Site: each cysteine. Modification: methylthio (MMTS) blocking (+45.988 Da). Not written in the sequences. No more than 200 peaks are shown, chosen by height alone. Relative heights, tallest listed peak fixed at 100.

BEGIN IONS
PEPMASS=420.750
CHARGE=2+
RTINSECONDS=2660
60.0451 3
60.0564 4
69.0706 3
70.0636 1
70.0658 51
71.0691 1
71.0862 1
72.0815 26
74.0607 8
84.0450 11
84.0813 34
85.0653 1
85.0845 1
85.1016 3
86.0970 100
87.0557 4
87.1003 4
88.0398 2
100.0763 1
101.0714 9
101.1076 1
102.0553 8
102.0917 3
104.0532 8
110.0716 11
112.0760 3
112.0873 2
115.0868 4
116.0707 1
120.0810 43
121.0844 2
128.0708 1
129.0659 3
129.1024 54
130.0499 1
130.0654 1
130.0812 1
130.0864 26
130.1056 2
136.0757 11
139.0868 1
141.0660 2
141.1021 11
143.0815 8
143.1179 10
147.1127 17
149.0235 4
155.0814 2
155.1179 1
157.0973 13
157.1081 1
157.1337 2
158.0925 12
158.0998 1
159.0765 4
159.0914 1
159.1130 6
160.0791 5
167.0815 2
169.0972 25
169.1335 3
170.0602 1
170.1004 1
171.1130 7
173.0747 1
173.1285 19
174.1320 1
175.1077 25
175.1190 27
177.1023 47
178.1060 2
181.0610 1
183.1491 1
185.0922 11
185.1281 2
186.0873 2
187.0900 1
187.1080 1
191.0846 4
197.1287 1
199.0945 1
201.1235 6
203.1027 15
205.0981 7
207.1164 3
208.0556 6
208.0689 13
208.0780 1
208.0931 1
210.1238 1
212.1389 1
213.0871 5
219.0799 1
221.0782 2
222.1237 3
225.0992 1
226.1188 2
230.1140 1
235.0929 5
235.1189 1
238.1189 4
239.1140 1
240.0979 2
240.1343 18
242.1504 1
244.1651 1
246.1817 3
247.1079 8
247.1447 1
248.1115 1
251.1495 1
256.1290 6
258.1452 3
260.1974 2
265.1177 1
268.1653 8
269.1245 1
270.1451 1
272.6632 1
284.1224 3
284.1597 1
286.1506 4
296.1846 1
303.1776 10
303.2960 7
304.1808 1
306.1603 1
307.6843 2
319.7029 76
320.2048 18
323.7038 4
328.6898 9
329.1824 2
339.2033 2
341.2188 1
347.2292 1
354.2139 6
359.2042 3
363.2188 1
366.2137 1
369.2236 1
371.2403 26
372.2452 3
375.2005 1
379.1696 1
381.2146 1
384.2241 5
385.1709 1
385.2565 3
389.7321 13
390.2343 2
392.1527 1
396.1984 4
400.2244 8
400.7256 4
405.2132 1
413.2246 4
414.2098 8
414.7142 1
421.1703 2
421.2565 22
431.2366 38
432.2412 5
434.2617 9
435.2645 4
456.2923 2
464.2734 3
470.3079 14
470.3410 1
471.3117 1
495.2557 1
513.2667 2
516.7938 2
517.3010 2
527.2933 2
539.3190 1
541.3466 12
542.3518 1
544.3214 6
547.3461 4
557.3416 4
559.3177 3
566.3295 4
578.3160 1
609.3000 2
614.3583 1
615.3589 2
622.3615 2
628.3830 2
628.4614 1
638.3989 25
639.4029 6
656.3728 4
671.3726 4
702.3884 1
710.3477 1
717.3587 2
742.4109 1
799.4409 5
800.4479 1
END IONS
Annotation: 319.7029 (y6²⁺) | 70.0658 (immonium P) | 175.1190 (y1) | 371.2403 (y3) | 72.0815 (immonium V) | 638.3989 (y6) | 175.1077 (a2) | 320.2048 (y6²⁺ isotope) | 203.1027 (b2) | 470.3079 (y4) | 158.0925 (y1-NH3) | 541.3466 (y5) | 185.0922 (b2-H2O) | 268.1653 (internal-PAV) | 74.0607 (a1) | 354.2139 (y3-NH3) | 639.4029 (y6 isotope) | 372.2452 (y3 isotope) | 112.0873 (immonium R-NH3) | 471.3117 (y4 isotope) | 542.3518 (y5 isotope) | 71.0691 (immonium P isotope) | 270.1451 (internal-TPA) | 157.1081 (y1-H2O)
ID: TTPAVPVR (confidence 98%)
Theoretical neutral mass: 839.4865 Da; Share of listed intensity explained: 28%; Cleavages seen: 5 of 7; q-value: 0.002; Precursor neutral mass: 839.485 Da

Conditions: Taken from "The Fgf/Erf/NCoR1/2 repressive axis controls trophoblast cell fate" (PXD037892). Sample source (organism): Mus musculus. The sample: strain: TSGFP trophoblast stem cell line; material: trophoblast stem cells; genotype: Tbl1x-3xFlag overexpression; treatment: PD0325901; dose: 3 µM; extract: anti-FLAG co-immunoprecipitation of nuclear extract, on-bead digest; method: Q Exactive HF. Proteolysis was carried out with trypsin. These are HCD spectra.